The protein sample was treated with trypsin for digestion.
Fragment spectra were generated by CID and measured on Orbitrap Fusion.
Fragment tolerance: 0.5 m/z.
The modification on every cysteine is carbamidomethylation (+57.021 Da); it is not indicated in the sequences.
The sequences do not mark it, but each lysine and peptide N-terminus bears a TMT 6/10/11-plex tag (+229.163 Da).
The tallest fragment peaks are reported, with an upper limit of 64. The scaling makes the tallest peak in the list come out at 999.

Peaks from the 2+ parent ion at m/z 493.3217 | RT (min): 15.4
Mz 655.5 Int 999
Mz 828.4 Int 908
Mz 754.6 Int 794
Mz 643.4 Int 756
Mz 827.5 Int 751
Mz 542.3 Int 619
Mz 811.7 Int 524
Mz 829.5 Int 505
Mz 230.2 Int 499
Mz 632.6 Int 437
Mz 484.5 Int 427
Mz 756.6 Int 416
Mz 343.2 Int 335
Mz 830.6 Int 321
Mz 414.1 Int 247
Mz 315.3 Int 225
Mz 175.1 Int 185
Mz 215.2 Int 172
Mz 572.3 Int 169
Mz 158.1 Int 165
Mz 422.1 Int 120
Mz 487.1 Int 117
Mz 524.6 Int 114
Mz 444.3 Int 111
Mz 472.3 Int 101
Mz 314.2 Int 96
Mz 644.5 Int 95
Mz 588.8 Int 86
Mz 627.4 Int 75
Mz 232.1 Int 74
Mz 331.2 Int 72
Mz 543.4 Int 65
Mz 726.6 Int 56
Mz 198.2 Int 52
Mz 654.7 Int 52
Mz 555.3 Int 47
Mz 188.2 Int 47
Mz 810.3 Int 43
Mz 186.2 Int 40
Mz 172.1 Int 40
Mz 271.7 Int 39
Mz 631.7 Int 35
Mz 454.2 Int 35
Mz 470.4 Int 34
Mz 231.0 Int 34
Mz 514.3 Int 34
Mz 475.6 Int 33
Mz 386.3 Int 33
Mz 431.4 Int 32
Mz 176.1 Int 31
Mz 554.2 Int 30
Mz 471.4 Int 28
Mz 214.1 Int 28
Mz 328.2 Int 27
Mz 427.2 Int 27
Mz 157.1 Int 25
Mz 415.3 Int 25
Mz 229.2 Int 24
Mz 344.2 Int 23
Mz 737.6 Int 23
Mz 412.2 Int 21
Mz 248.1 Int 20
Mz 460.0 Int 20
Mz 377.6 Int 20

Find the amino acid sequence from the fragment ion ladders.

With a charge of 2+, the precursor at m/z 493.3217 amounts to 984.629 Da as a neutral molecule.

y series from the C-terminal end, starting value H2O + H+ (19.018):
y1 175.1: +156.1 = R
y2 232.1: +57.0 = G
y3 331.2: +99.1 = V
y4 444.3: +113.1 = L/I
y5 572.3: +128.0 = Q
y6 643.4: +71.1 = A
MH+ - last y ion: 342.2 = L/I with the terminal +229.16

With a proton (1.007) as the starting point, the b ladder from the N-terminus reads:
b1 343.2: +342.2 = L/I with the terminal +229.16
b2 414.1: +70.9 = A
b3 542.3: +128.2 = Q
b4 655.5: +113.2 = L/I
b5 754.6: +99.1 = V
Taking water and the last b ion from MH+ leaves 213.0 = a gap (could be G + R, or N + V, in either order)

The spectrum matches LAQLVGR, whose calculated mass is 984.628 Da. These steps cannot tell L from I.

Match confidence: 0.99
Peaks accounted for: 175.1 [y1] | 232.1 [y2] | 331.2 [y3] | 444.3 [y4] | 572.3 [y5] | 643.4 [y6] | 343.2 [b1] | 414.1 [b2] | 542.3 [b3] | 655.5 [b4] | 754.6 [b5] | 157.1 [y1-18] | 158.1 [y1-17] | 214.1 [y2-18] | 215.2 [y2-17] | 314.2 [y3-17] | 427.2 [y4-17] | 555.3 [y5-17] | 315.3 [a1] | 386.3 [a2] | 514.3 [a3] | 627.4 [a4] | 484.5 [parent-18^2] | 415.3 [b2 13C] | 543.4 [b3 13C] | 644.5 [y6 13C]